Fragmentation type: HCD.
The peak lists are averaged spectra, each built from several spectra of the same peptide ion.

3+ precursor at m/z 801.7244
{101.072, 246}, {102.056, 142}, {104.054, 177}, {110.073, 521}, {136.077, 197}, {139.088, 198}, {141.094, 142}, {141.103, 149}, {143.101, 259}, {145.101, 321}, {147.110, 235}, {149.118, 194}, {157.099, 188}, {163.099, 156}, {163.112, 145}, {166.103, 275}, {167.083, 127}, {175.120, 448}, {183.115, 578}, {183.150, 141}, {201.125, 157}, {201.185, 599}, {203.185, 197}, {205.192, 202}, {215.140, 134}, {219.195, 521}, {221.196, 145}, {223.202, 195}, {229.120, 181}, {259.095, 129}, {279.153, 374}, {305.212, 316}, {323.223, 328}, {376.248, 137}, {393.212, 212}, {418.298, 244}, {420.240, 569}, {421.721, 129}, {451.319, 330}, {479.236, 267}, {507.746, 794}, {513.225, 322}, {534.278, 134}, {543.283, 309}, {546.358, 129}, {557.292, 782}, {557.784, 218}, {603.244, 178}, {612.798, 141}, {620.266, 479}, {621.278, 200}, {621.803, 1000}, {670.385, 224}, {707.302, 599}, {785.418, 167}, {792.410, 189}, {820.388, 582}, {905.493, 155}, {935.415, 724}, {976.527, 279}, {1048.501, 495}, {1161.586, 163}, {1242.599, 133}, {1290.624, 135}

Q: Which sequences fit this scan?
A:
* [+304.2054]-N[+0.9840]HLN[+0.9840]GN[+0.9840]GVEIIDISPMGC[+57.0215]R [99%]

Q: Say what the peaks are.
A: 102.056 = imm. E, 104.054 = imm. M, 110.073 = imm. H, 157.099 = internal-GV, 175.120 = y1, 183.115 = internal-IS-H2O, 201.125 = internal-IS, 229.120 = internal-LN[+0.9840], 279.153 = b2++, 305.212 = cleaved tag, 393.212 = b4++, 420.240 = b1, 421.721 = b5++, 479.236 = b6++, 507.746 = b7++, 603.244 = y5-NH3, 612.798 = b9-H2O++, 620.266 = y5, 621.278 = y5 M+1, 621.803 = b9++, 670.385 = b3, 707.302 = y6, 785.418 = b4, 792.410 = b12++, 820.388 = y7, 935.415 = y8, 1048.501 = y9, 1161.586 = y10, 1242.599 = b9, 1290.624 = y11

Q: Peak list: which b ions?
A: b1, b2, b3, b4, b5, b6, b7, b9 and b12.